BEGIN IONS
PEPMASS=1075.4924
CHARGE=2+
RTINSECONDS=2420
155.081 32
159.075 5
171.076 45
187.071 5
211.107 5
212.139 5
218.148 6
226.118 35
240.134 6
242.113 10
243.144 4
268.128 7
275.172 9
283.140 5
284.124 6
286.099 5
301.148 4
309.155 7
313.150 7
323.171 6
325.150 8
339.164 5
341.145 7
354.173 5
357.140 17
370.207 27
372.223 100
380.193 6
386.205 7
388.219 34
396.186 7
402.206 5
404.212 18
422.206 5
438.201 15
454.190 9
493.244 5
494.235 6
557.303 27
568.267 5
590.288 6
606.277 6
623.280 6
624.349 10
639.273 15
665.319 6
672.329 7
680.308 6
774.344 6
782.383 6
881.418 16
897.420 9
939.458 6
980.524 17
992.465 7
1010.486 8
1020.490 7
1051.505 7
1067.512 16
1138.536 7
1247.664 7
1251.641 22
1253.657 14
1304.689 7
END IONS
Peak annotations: {"372.223": "y4", "226.118": "internal AGP", "557.303": "y6", "357.140": "b4", "1067.512": "y12", "242.113": "internal GP[Oxidation]A", "897.420": "y20++", "275.172": "y3", "454.190": "b5", "325.150": "internal GPP[Oxidation]G", "1010.486": "y11", "268.128": "internal P[Oxidation]GP", "1138.536": "y13", "992.465": "y11-H2O", "672.329": "y7", "284.124": "internal P[Oxidation]GP[Oxidation]", "782.383": "y9-H2O", "218.148": "y2", "187.071": "b2", "354.173": "internal QPGA", "283.140": "internal GQP", "159.075": "a2", "339.164": "internal AGPP[Oxidation]"}
Leading candidate: GEP[Oxidation]GPP[Oxidation]GP[Oxidation]AGFAGPP[Oxidation]GADGQPGAK (confidence 55%); alternatively GEP[Oxidation]GP[Oxidation]P[Oxidation]GPAGFAGPP[Oxidation]GADGQPGAK (confidence 10%)
The peaks do not settle the modification site.
Precursor neutral mass: 2148.970 Da

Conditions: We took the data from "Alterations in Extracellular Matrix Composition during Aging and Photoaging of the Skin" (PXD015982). The analysed material came from Homo sapiens. Proteins were digested with trypsin. The experiment used LTQ Orbitrap Velos as its mass spectrometer.